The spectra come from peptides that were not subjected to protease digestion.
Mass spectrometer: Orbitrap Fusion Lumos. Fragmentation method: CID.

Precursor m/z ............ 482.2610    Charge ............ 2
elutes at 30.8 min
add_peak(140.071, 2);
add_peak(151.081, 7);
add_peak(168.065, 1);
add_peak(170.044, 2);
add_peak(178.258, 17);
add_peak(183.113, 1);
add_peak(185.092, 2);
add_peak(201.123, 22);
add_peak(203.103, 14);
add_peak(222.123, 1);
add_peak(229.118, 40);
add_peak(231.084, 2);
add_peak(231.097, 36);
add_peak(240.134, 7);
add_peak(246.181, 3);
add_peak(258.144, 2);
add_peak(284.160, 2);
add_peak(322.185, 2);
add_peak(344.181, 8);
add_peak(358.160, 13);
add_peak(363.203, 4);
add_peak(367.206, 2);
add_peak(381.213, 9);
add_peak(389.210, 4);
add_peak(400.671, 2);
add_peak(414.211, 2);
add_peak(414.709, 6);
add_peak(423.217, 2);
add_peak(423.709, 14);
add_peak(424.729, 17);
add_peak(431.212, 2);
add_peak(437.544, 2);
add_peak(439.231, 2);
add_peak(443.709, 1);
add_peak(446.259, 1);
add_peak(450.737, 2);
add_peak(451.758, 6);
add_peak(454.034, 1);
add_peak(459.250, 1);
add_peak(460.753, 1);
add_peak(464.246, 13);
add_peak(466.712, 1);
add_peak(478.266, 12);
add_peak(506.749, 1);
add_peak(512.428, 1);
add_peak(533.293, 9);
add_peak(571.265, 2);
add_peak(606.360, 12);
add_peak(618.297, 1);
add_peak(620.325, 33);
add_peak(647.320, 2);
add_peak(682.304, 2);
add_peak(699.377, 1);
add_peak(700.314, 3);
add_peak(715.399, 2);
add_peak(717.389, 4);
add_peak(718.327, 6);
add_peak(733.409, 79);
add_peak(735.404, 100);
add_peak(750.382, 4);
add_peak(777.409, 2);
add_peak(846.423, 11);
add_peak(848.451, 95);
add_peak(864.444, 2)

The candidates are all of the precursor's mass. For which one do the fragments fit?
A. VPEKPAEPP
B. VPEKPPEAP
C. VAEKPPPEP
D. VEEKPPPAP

It is D, VEEKPPPAP. Matched b and y ions per candidate: 3 for A, 5 for B, 3 for C and 12 for D.

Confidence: secure
Marked peaks:
* 201.123 = a2
* 229.118 = b2
* 240.134 = internal EK-H2O
* 258.144 = internal EK
* 284.160 = y3
* 358.160 = b3
* 363.203 = y4-H2O
* 381.213 = y4
* 389.210 = b7++
* 424.729 = b8++
* 478.266 = y5
* 606.360 = y6
* 717.389 = y7-H2O
* 735.404 = y7
* 777.409 = b7
* 848.451 = b8
* 864.444 = y8
Likely also present: TEISSAEKV [z=2] - b2 231.097, y2 246.181, b3 344.181, b4 431.212, y4 446.259, y5 533.293, y6 620.325, b7 718.327, y7 733.409, b8 846.423